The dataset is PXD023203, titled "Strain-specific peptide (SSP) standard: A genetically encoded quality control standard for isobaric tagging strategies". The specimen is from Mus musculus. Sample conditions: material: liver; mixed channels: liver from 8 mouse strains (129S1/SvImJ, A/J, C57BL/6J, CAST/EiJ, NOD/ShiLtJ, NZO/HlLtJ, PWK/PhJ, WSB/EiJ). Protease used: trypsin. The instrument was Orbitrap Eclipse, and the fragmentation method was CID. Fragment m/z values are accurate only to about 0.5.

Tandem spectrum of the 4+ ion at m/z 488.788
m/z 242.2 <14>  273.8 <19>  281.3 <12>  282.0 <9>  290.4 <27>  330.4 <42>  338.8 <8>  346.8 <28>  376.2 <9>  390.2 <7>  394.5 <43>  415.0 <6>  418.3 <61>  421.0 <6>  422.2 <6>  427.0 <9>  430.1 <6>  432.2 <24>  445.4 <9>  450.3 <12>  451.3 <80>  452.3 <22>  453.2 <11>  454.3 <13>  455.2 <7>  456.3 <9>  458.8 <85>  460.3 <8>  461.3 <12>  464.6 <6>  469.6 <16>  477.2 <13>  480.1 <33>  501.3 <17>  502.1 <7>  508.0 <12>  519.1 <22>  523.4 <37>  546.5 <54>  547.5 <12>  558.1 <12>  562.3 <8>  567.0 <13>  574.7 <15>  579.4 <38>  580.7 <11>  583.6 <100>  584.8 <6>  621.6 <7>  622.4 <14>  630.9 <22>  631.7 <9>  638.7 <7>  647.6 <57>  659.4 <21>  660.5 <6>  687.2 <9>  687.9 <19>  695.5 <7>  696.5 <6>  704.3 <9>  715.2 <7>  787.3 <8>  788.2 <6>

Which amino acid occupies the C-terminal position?
Lysine [K].

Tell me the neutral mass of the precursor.
Evaluating 4 × (m/z − 1.00728) gives 1951.123 Da.

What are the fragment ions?
y2^2 at 290.4; b3^2 at 330.4; y3^2 at 346.8; b1 at 418.3; y1 at 451.3; y1+i at 452.3; y5^2 at 454.3; b5^2 at 458.8; y6^2 at 519.1; b6^2 at 523.4; b2 at 546.5; b2+i at 547.5; b7^2 at 567.0; y2 at 579.4; y7^2 at 583.6; b8^2 at 630.9; y8^2 at 647.6; b3 at 659.4; b3+i at 660.5; b9^2 at 687.9

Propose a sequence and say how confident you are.
(+304.21)-LQLQEESQLQK(+304.21) [99%]

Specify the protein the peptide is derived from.
Hydroxysteroid dehydrogenase-like protein 2 (Hsdl2, Q2TPA8), residues 299 to 309.

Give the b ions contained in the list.
b1, b2, b3, b5, b6, b7, b8 and b9.

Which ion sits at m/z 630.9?
mz=630.9; ion=b8^2; description=the first 8 residues (LQLQEESQ), charge 2+

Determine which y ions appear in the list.
y1, y2, y3, y5, y6, y7 and y8.